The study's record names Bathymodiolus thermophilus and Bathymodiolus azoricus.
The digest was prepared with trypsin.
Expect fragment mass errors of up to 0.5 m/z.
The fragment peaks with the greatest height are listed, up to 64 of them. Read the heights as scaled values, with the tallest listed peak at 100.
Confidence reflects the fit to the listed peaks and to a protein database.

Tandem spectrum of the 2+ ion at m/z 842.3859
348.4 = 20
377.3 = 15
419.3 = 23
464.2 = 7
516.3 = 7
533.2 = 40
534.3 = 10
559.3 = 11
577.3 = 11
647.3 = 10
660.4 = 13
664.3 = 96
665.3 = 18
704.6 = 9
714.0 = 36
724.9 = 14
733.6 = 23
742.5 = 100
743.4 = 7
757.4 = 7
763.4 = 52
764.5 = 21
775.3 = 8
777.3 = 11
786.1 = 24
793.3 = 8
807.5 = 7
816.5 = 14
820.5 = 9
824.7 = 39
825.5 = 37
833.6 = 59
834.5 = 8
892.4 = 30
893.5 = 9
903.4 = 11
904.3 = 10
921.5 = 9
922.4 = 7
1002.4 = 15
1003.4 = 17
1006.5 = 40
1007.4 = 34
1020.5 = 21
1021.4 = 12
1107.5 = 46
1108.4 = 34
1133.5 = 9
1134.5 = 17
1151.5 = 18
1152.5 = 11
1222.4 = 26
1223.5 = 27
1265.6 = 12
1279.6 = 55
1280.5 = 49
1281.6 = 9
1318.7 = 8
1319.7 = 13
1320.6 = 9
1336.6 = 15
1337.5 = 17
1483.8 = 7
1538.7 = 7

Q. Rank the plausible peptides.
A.
1. LSGFGDTNEVMNASNK: secure, 99%

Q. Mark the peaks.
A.
y14^2: 742.5
y6: 664.3
prec-H2O^2: 833.6
y12: 1279.6
y7: 763.4
y12 iso1: 1280.5
y10: 1107.5
y9: 1006.5
y5: 533.2
y13^2: 714.0
y10 iso1: 1108.4
y8: 892.4
y11: 1222.4
y15^2: 786.1
y4: 419.3
b10: 1020.5
y7 iso1: 764.5
y6 iso1: 665.3
b11: 1151.5
b10-NH3: 1003.4
b11-NH3: 1134.5
b10-H2O: 1002.4
a4: 377.3
b13: 1336.6
b7-H2O: 660.4
b13-NH3: 1319.7
b12: 1265.6
b10 iso1: 1021.4
b9-H2O: 903.4
b6: 577.3
b11 iso1: 1152.5
b6-H2O: 559.3
y5 iso1: 534.3
y6-NH3: 647.3
b9: 921.5
y8 iso1: 893.5
b11-H2O: 1133.5
b13-NH3 iso1: 1320.6
b8-NH3: 775.3
b13-H2O: 1318.7
y14: 1483.8
y5-NH3: 516.3
b9 iso1: 922.4

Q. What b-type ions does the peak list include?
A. b6, b9, b10, b11, b12 and b13.

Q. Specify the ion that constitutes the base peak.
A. The peak at m/z 742.5 belongs to y14^2, i.e. the last 14 residues (GFGDTNEVMNASNK), charge 2+.

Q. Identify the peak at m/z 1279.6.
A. m/z 1279.6 is y12: the last 12 residues (GDTNEVMNASNK), charge 1+.

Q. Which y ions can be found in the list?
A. y4, y5, y6, y7, y8, y9, y10, y11, y12, y13, y14 and y15.